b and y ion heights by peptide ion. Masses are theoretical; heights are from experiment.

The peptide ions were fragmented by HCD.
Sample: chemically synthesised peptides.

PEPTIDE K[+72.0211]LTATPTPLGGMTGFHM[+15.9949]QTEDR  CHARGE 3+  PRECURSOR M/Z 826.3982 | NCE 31
175.119 957 "y1"
314.207 894 "b2"
415.255 869 "b3"
419.188 159 "y3"
466.698 118 "y7++"
486.292 327 "b4"
520.236 136 "y4"
540.232 31 "y8++"
568.743 46 "y9++"
587.340 140 "b5"
648.295 73 "y5"
671.358 92 "b13++"
684.393 30 "b6"
713.298 195 "y12++"
741.809 231 "y13++"
795.330 141 "y6"
798.351 55 "y14++"
846.877 1000 "y15++"
897.401 166 "y16++"
932.389 78 "y7"
945.927 656 "y17++"
979.479 33 "b18++"
996.451 389 "y18++"
1031.970 56 "y19++"
1079.458 60 "y8"
1082.494 230 "y20++"
1136.479 136 "y9"
1237.527 115 "y10"
1341.708 32 "b13"
1425.589 112 "y12"
1482.610 247 "y13"
1595.694 34 "y14"
1692.747 93 "y15"
1793.795 11 "y16"

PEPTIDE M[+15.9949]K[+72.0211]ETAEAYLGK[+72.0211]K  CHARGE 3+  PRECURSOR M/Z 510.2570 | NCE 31
147.113 1000 "y1"
259.171 31 "y4++"
289.628 11 "b4++"
325.147 26 "b5++"
340.703 17 "y5++"
347.229 104 "y2"
348.159 52 "b2"
376.221 10 "y6++"
389.668 33 "b6++"
404.250 383 "y3"
425.187 19 "b7++"
440.742 64 "y7++"
476.261 74 "y8++"
477.201 111 "b3"
517.334 208 "y4"
563.260 16 "b9++"
578.249 79 "b4"
591.771 10 "b10++"
649.286 61 "b5"
680.398 87 "y5"
751.435 32 "y6"
778.329 83 "b6"
849.366 77 "b7"
880.477 16 "y7"

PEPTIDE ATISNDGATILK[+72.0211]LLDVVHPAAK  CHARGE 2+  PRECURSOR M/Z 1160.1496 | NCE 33
147.113 34 "y1"
173.092 98 "b2"
218.150 128 "y2"
286.176 45 "b3"
289.187 118 "y3"
373.208 74 "b4"
386.240 1000 "y4"
487.251 10 "b5"
523.299 458 "y5"
602.278 73 "b6"
622.367 204 "y6"
631.877 8 "y11++"
659.299 69 "b7"
721.436 230 "y7"
730.337 39 "b8"
795.485 6 "y14++"
831.384 45 "b9"
836.462 275 "y8"
859.514 6 "y16++"
944.468 20 "b10"
949.547 351 "y9"
1017.565 16 "y19++"
1057.552 16 "b11"
1062.631 450 "y10"
1257.668 18 "b12"
1262.747 472 "y11"
1370.753 9 "b13"
1375.831 582 "y12"
1488.915 222 "y13"
1589.963 256 "y14"
1661.000 54 "y15"
1718.021 112 "y16"
1833.048 44 "y17"
1934.059 9 "b18"
1947.091 25 "y18"